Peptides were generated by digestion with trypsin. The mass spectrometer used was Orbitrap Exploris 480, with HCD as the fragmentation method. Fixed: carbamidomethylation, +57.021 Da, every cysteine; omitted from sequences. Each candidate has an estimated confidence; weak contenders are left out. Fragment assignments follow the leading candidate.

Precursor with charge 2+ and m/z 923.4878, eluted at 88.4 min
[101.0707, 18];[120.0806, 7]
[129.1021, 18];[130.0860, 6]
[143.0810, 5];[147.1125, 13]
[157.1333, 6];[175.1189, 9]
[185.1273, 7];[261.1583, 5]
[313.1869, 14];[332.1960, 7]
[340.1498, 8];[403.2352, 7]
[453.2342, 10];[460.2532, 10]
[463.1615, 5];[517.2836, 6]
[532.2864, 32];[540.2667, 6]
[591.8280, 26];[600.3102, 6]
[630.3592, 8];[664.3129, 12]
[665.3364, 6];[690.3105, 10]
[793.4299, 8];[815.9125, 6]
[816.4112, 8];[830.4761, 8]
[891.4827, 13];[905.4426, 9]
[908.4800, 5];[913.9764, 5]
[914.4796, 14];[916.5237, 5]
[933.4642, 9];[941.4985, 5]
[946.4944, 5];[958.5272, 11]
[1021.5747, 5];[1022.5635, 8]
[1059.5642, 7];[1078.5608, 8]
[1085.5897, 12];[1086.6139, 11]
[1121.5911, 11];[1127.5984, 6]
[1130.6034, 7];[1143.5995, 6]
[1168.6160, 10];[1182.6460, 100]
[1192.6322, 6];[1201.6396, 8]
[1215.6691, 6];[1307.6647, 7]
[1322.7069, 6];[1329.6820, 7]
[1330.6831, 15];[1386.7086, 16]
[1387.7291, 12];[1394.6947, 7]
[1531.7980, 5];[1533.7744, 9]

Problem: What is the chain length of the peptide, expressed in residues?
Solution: Peptide length = 18 residues.

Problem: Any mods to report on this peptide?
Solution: Yes. What should be reported: oxidation on M6.

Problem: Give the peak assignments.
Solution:
imm. Q 101.0707
imm. F 120.0806
a2+ 157.1333
y1+ 175.1189
b2+ 185.1273
b3+ 313.1869
b4+ 460.2532
y12++ 591.8280
b6-CH4SO+ 600.3102
y6+ 630.3592
b6+ 664.3129
parent-CH4SO++ 891.4827
parent-H2O++ 914.4796
y11+ 1085.5897
y12+ 1182.6460
y14-CH4SO+ 1322.7069
y13+ 1329.6820
b14+ 1386.7086
y15+ 1533.7744

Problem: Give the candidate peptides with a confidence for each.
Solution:
* ALQFGM[Oxidation]PPTSGIGIGIDR (90%)